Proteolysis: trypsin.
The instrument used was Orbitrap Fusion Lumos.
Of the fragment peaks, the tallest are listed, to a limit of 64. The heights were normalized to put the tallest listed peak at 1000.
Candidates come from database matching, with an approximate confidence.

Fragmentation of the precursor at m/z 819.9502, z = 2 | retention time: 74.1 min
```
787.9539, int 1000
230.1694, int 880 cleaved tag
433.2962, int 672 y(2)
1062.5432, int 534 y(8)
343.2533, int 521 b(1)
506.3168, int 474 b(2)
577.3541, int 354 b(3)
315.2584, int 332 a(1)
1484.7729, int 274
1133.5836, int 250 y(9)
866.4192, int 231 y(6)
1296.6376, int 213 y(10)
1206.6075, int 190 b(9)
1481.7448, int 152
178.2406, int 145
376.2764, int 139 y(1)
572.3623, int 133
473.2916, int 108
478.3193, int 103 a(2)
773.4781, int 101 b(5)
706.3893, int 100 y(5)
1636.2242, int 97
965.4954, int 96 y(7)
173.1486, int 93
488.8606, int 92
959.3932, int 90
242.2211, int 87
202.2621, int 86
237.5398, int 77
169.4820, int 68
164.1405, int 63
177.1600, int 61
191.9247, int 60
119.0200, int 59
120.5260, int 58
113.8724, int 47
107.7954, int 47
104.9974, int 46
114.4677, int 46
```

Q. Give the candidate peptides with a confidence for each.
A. [TMT6plex]-IYAPVC[Carbamidomethyl]GTDGK[TMT6plex] 99%

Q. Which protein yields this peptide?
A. Serine protease inhibitor Kazal-type 1 (SPINK1, A0ABI7Z5B4), residues 42 to 52.